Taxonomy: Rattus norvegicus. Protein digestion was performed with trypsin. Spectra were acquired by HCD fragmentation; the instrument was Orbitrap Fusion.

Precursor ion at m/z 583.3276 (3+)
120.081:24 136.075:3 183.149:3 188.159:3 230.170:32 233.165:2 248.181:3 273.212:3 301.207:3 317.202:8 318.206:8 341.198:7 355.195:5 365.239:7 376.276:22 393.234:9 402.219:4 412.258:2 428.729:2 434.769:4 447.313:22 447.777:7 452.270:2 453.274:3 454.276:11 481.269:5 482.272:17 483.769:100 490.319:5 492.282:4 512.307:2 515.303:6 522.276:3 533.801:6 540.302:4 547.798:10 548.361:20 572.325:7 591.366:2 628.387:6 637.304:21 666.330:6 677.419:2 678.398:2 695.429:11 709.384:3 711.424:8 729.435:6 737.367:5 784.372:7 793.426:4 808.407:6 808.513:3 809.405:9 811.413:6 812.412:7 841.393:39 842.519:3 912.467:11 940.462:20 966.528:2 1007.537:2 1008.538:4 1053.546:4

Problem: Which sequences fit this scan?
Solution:
1. [TMT6plex]-YEDFGVLFTAK[TMT6plex] (secure, 99%)

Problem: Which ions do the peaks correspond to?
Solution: 120.081 imm F, 136.075 imm Y, 230.170 cleaved tag, 365.239 a1, 376.276 y1, 393.234 b1, 447.313 y2, 522.276 b2, 548.361 y3, 637.304 b3, 677.419 y4-H2O, 678.398 y4-NH3, 695.429 y4, 784.372 b4, 808.513 y5, 841.393 b5, 912.467 a6, 940.462 b6, 1053.546 b7

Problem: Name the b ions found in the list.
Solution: b1, b2, b3, b4, b5, b6 and b7.

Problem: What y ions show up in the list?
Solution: y1, y2, y3, y4 and y5.

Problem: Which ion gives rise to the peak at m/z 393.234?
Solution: The peak at m/z 393.234 is assigned to b1, which represents the first residue (Y), charge 1+.